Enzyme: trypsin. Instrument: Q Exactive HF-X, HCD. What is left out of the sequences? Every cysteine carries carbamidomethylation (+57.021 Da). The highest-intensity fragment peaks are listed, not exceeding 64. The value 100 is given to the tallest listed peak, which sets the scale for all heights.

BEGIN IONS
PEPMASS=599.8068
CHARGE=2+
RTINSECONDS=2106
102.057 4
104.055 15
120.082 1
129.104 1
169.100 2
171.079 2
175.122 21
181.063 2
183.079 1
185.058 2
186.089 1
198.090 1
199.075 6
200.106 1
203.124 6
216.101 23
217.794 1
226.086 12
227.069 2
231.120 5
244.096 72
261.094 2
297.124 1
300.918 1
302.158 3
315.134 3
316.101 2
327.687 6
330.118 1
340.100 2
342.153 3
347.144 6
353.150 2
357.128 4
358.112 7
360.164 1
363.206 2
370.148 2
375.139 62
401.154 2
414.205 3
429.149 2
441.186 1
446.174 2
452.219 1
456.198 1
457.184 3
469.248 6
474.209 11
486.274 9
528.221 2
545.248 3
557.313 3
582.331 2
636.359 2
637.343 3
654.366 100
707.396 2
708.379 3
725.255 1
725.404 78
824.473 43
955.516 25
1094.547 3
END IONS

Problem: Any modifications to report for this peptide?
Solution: No, none.

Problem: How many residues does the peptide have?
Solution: Length: 11 residues.

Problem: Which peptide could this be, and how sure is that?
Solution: {"NEMVAPAPVDR": 0.99}

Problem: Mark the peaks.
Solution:
mz,ion
654.366,y6
725.404,y7
244.096,b2
375.139,b3
824.473,y8
955.516,y9
216.101,a2
175.122,y1
104.055,Imm-M
226.086,b2-H2O
474.209,b4
486.274,y4
358.112,b3-NH3
469.248,y4-NH3
203.124,internal-MV-CO
347.144,a3
327.687,y6²⁺
231.120,internal-MV
357.128,b3-H2O
102.057,Imm-E
557.313,y5
302.158,internal-MVA
457.184,b4-NH3
545.248,b5
637.343,y6-NH3
342.153,internal-EMV-H2O
708.379,y7-NH3
363.206,y7²⁺
261.094,internal-EM
169.100,internal-AP
707.396,y7-H2O
227.069,b2-NH3
528.221,b5-NH3
636.359,y6-H2O
360.164,internal-EMV
456.198,b4-H2O

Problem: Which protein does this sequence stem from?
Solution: Glutamine synthetase (glnA, A0AAW8RGU0, Carnobacterium divergens), residues 360 to 370.